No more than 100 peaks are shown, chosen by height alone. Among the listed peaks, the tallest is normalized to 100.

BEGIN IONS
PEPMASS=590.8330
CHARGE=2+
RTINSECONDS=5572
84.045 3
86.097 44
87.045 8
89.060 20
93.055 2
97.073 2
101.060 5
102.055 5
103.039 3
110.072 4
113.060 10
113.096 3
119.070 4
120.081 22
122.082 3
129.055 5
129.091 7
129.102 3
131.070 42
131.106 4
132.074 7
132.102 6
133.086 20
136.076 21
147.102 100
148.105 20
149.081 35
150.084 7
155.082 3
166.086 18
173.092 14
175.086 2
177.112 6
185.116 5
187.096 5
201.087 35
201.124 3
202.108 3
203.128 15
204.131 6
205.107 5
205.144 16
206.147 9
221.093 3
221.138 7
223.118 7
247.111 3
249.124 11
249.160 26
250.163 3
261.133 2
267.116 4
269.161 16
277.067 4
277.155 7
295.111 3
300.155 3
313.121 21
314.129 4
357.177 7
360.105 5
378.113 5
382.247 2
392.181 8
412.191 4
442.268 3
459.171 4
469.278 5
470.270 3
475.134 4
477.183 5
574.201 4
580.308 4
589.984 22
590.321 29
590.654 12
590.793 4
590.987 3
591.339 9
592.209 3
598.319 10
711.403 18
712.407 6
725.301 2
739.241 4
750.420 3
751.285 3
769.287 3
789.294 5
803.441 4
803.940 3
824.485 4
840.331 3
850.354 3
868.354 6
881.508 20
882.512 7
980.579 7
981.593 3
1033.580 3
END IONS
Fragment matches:
- 132.102: y1
- 269.161: y2
- 382.247: y3
- 469.278: y4
- 598.319: y5
- 711.403: y6
- 824.485: y7
- 881.508: y8
- 980.579: y9
- 201.087: b2
- 300.155: b3
- 357.177: b4
- 580.308: y5-H2O
- 173.092: a2
- 84.045: imm. E-H2O
- 86.097: imm. L/I
- 102.055: imm. E
- 110.072: imm. H
- 712.407: y6 isotope
- 882.512: y8 isotope
Assignment: AEVGIIESIHL (99%)
PTMs: none; Theoretical neutral mass: 1179.6499 Da; Precursor mass error: +1.3 ppm; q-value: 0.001; Protein's organism: Homo sapiens; Measured neutral mass: 1179.651 Da

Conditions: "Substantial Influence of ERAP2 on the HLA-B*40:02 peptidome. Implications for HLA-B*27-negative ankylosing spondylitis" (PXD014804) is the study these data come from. Species: Homo sapiens. The sample: strain: HMy2.C1R transfected with HLA-B*40:02; material: B lymphoblastoid cells; extract: HLA class I-bound peptides (W6/32 immunoaffinity, acid elution). Keep in mind that nobody digested this sample with a protease before measuring it. Mass spectrometer Q Exactive, fragmentation HCD.